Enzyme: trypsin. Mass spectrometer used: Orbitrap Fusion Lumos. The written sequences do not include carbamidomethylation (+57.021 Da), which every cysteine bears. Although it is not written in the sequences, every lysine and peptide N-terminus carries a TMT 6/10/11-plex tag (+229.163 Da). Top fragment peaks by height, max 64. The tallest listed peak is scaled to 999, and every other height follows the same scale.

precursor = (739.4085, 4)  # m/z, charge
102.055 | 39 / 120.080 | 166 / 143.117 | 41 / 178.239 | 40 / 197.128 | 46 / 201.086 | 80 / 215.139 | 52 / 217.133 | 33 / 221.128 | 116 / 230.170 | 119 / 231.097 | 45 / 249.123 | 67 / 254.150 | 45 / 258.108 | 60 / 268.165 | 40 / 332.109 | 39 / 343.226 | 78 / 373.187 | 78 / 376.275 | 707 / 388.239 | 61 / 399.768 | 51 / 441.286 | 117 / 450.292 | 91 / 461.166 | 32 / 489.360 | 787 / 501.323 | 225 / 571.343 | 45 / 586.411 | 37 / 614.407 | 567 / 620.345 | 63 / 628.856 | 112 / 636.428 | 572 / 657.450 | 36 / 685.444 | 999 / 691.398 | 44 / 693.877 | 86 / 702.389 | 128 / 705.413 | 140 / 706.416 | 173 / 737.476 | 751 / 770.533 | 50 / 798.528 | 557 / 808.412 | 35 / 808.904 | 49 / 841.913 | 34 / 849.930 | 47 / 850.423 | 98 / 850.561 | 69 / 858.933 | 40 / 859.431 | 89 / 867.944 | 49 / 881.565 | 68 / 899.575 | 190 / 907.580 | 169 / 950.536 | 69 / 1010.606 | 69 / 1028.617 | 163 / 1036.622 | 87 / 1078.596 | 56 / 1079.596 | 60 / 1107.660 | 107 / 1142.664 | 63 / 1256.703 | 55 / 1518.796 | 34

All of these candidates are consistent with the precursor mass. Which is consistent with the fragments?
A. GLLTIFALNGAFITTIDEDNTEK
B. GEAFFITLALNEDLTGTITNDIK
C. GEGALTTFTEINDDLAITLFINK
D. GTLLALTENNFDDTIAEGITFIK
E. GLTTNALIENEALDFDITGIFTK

Select D (GTLLALTENNFDDTIAEGITFIK).

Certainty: confident, 99%
Annotated peaks:
376.275: y1
489.360: y2
636.428: y3
737.476: y4
850.561: y5
907.580: y6
1036.622: y7
1107.660: y8
388.239: b2
501.323: b3
614.407: b4
685.444: b5
798.528: b6
899.575: b7
1028.617: b8
1142.664: b9
1256.703: b10
1518.796: b12
881.565: b7-H2O
1010.606: b8-H2O
586.411: a4
657.450: a5
770.533: a6
197.128: int(TL-H2O)
201.086: int(AE)
215.139: int(TL)
221.128: int(TF-CO)
231.097: int(TE)
249.123: int(TF)
258.108: int(AEG)
332.109: int(DDT)
102.055: immonium E
120.080: immonium F
230.170: tag ion